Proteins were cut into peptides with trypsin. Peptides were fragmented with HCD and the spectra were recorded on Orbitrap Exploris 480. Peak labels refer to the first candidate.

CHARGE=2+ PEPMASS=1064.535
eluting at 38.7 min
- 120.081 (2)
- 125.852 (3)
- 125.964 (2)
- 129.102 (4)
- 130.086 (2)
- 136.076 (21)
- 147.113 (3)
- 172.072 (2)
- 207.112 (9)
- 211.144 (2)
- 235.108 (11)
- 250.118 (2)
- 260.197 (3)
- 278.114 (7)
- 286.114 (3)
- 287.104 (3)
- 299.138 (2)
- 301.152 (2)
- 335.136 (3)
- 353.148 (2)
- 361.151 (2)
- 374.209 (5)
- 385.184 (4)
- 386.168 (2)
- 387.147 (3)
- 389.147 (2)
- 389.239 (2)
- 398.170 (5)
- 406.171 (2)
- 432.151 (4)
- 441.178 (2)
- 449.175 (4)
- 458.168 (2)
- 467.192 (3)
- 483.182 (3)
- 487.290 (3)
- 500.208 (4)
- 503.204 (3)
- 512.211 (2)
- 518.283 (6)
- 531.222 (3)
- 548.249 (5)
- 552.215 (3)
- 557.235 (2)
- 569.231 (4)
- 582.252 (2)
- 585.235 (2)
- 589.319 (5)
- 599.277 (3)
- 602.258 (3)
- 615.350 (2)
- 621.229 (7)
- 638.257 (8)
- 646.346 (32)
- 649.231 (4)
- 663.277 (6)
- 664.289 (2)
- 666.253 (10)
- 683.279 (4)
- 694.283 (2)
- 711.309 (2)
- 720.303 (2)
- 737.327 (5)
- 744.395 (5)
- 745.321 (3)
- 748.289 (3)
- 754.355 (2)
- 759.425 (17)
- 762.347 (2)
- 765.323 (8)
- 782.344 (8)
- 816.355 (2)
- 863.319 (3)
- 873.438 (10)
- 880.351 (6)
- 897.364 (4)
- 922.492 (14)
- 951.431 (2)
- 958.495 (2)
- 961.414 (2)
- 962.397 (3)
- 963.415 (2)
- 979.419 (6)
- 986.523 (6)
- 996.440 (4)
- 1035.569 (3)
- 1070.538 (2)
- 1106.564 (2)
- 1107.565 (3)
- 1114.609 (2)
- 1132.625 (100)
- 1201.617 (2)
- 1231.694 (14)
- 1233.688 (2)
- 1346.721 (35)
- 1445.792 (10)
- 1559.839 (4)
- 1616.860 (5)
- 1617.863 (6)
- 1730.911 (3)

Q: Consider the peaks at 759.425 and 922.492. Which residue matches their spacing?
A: Here the gap is 163.067, a match for tyrosine (Y) with its residue mass of 163.063.

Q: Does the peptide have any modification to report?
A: The answer is no.

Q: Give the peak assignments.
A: 1132.625: y10+ | 1346.721: y12+ | 646.346: y6+ | 136.076: immonium Y | 759.425: y7+ | 1231.694: y11+ | 922.492: y8+ | 235.108: b2+ | 666.253: b6-NH3+ | 1445.792: y13+ | 207.112: a2+ | 765.323: b7-NH3+ | 782.344: b7+ | 278.114: int. YN | 979.419: b9-NH3+ | 518.283: y4+ | 1617.863: y15+ isotope | 880.351: b8-NH3+ | 589.319: y5+ | 398.170: b3+ | 374.209: int. PLY | 1616.860: y15+ | 897.364: b8+ | 569.231: b5+ | 996.440: b9+ | 683.279: b6+ | 449.175: int. YNGN | 129.102: y1-H2O+ | 1559.839: y14+ | 385.184: int. NGNV | 147.113: y1+ | 286.114: int. NGN | 260.197: y2+ | 335.136: int. YNG | 487.290: int. PLYI | 1730.911: y16+ | 552.215: b5-NH3+ | 1035.569: y9+ | 512.211: b4+ | 441.178: int. YYN | 389.239: y3+ | 250.118: int. YN-CO | 1114.609: y10-H2O+ | 754.355: a7+ | 172.072: int. NG | 211.144: int. PL | 615.350: int. PLYIGA | 130.086: y1-NH3+ | 386.168: int. GNVD

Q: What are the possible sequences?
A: {"AYYNGNVDVPLYIGAEEIK": "very strong, 99%"}

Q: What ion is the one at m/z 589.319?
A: Ion y5+ is the peak at m/z 589.319: the last 5 residues (AEEIK), charge 1+.

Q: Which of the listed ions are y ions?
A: y1, y2, y3, y4, y5, y6, y7, y8, y9, y10, y11, y12, y13, y14, y15 and y16.

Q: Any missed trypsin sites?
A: None present.

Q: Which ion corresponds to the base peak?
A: The ion y10+ gives the peak at m/z 1132.625; it corresponds to the last 10 residues (PLYIGAEEIK), charge 1+.